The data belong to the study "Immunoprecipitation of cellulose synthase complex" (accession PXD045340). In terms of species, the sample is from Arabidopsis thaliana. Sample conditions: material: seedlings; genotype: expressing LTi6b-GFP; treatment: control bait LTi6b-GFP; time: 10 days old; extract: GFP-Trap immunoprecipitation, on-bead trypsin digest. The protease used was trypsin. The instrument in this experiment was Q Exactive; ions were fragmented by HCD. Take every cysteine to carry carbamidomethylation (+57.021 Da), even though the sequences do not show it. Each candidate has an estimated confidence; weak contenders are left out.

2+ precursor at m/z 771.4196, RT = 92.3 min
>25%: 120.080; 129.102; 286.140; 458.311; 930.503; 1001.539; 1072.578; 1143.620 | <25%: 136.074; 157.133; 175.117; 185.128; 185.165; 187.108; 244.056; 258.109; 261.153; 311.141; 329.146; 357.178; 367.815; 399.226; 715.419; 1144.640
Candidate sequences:
* ADVIAAANTAADVALR: 0.99
PTMs: none
Chemical formula: C65H112N20O23
Monoisotopic mass: 1540.8209 Da
Precursor mass error: +2.4 ppm
Intensity explained: 70%
Backbone bonds with an ion: 8 of 15
Organism: Arabidopsis thaliana
Residues whose order the peaks leave open: A1-V3, N8-T9, A10-D12, V13-L15
Peak labels:
175.117: y1
458.311: y4
715.419: y7
930.503: y9
1001.539: y10
1072.578: y11
1143.620: y12
286.140: b3
399.226: b4
157.133: int. IA-CO
185.128: int. IA
258.109: int. AAD
357.178: int. AADV